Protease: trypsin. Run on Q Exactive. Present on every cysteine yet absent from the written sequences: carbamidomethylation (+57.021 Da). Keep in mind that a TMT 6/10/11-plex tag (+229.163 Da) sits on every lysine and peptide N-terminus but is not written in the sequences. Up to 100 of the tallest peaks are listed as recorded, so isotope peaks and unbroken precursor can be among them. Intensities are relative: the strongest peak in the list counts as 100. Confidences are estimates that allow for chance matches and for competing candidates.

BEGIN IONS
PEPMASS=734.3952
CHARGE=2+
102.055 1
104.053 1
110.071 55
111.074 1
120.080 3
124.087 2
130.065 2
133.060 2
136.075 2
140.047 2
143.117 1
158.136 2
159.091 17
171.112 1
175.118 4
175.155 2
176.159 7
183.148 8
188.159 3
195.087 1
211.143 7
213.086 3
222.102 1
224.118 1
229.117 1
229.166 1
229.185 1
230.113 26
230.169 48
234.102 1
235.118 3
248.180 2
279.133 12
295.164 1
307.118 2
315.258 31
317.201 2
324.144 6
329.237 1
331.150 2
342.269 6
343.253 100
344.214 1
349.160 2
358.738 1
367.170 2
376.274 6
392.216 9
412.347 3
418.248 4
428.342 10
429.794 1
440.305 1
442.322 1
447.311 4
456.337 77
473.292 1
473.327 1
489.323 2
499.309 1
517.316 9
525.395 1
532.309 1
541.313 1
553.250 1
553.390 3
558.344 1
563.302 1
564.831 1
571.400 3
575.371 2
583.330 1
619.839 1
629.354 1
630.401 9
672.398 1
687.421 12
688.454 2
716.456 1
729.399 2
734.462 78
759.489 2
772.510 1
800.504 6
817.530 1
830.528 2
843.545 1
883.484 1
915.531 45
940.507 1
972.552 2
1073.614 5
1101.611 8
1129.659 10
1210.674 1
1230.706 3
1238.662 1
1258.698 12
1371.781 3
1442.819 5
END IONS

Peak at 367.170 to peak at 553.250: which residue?
The gap is 186.080, which matches tryptophan (W), residue mass 186.079.

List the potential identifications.
STVLGIDWHPN [0.99]

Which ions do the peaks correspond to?
110.071 imm. H | 111.074 imm. H iso1 | 133.060 y1 | 159.091 imm. W | 213.086 y2-17 | 230.113 y2 | 230.169 whole tag | 317.201 b1 | 349.160 y3-18 | 367.170 y3 | 418.248 b2 | 489.323 a3 | 499.309 b3-18 | 517.316 b3 | 553.250 y4 | 619.839 b9^2 | 630.401 b4 | 687.421 b5 | 772.510 a6 | 800.504 b6 | 915.531 b7 | 1073.614 a8 | 1101.611 b8 | 1210.674 a9 | 1238.662 b9

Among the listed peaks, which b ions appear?
b1, b2, b3, b4, b5, b6, b7, b8 and b9.

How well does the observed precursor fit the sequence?
The mass error is +2.6 ppm, as the calculated m/z is 734.3933.